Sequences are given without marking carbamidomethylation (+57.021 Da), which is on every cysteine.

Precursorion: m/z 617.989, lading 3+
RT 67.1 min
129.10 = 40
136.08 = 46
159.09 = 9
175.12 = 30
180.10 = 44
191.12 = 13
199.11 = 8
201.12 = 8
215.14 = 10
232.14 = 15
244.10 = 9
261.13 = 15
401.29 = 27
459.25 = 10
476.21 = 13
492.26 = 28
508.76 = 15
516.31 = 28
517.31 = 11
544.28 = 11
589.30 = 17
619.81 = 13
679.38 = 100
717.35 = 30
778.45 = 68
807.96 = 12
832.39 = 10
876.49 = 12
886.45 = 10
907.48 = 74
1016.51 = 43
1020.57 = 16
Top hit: IM(+15.99)EEK(+114.04)ALEVYDLIR
ID confidence: 99%
Modified residues: oxidation on M2 and a diglycine remnant of ubiquitin on K5 | Calculated mass: 1850.9448 Da | Share of listed intensity explained: 52% | Bonds covered: 8 of 13 | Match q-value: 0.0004 | Organism: Mus musculus | Order taken from the database: I1-M2, E3-A6
Fragment matches:
y5	679.38
y7	907.48
y6	778.45
Y immonium	136.08
y1	175.12
y4	516.31
y3	401.29
y8	1020.57
b2	261.13
b6	832.39

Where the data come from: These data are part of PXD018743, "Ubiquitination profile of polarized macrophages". The material is from Mus musculus. Recorded for this sample: material: macrophages; treatment: vehicle (PBS); extract: K-ε-GG ubiquitin remnant peptide enrichment. Proteins were cut into peptides with trypsin. Spectra were recorded on Q Exactive using HCD fragmentation.